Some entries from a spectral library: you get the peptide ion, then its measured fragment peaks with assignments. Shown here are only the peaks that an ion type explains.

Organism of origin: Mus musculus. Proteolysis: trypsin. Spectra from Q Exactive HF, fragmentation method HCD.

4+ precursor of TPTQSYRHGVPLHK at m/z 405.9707
110.072 100.0 imm. H, 129.102 31.2 y1-H2O, 130.086 18.5 y1-NH3, 147.113 24.3 y1, 171.113 38.9 a2, 199.108 17.2 b2,
247.658 36.7 y4++, 251.150 10.9 internal LH, 266.161 32.0 y2-H2O, 284.171 44.0 y2, 324.495 11.3 b8+++, 348.203 18.3 internal PLH,
397.256 10.5 y3, 476.299 16.2 y4-H2O, 494.309 58.1 y4, 505.742 13.5 b9-H2O++, 507.279 8.2 y13+++, 507.613 9.3 y13+++ isotope,
514.752 42.8 b9++, 597.331 20.0 y10++, 652.851 13.4 y11-NH3++, 661.359 20.3 y11++, 711.883 24.5 y12++
Assignment confidence: near certain, 99%